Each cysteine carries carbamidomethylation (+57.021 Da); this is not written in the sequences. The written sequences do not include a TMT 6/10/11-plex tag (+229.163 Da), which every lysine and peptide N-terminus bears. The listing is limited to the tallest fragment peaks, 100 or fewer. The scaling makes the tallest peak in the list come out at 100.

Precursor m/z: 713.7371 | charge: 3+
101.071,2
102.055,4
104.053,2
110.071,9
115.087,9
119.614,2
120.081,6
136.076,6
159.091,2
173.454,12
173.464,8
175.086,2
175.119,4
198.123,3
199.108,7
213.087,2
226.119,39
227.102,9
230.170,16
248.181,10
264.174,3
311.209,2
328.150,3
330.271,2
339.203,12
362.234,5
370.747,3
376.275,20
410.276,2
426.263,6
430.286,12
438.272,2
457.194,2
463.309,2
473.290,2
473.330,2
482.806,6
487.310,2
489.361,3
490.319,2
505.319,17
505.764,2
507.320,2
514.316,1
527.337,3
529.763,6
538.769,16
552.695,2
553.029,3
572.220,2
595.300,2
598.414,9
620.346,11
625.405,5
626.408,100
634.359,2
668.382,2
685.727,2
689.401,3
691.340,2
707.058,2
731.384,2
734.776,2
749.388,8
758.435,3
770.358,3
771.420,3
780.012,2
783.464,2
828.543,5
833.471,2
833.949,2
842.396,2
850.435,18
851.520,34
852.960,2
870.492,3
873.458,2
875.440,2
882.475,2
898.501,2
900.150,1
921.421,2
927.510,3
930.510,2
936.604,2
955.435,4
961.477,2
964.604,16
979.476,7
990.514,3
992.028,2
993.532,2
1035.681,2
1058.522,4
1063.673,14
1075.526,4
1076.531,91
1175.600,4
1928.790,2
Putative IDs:
- SLPVPQLVPETEDEK (prob. 99%)
Mods: only the fixed ones
Chemical formula: C90[13C]8H161N19[15N]2O31
Calculated monoisotopic mass: 2138.1876 Da
Precursor mass error: +0.9 ppm
Cleavages seen: 12 of 14
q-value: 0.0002
Source protein: Cytosolic acyl coenzyme A thioester hydrolase (ACOT7, O00154)
Organism: Homo sapiens
Observed mass: 2138.189 Da
Order taken from the database: S1-L2, P5-Q6
Assigned peaks:
| m/z | ion |
|---|---|
| 626.408 | b4 |
| 1076.531 | y7 |
| 226.119 | int. PQ |
| 851.520 | b6 |
| 376.275 | y1 |
| 850.435 | y5 |
| 505.319 | y2 |
| 538.769 | y7(2+) |
| 964.604 | b7 |
| 230.170 | cleaved tag |
| 1063.673 | b8 |
| 339.203 | int. PQL |
| 430.286 | b2 |
| 620.346 | y3 |
| 227.102 | int. PE |
| 598.414 | a4 |
| 749.388 | y4 |
| 979.476 | y6 |
| 199.108 | int. PE-28 |
| 529.763 | y7-18(2+) |
| 1175.600 | y8 |
| 1058.522 | y7-18 |
| 102.055 | imm E |
| 328.150 | int. PET |
| 198.123 | int. PQ-28 |
| 527.337 | b3 |
| 936.604 | a7 |
| 961.477 | y6-18 |
| 438.272 | int. VPQL |
| 457.194 | int. PETE |
| 1035.681 | a8 |
| 101.071 | imm Q |
| 731.384 | y4-18 |
| 487.310 | y2-18 |
| 572.220 | int. PETED |

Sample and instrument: This sample is of Homo sapiens origin. Conditions of this sample: material: sperm from semen; clinical group: normal. The digestion used trypsin. Note that the data were acquired on Orbitrap Fusion with HCD fragmentation.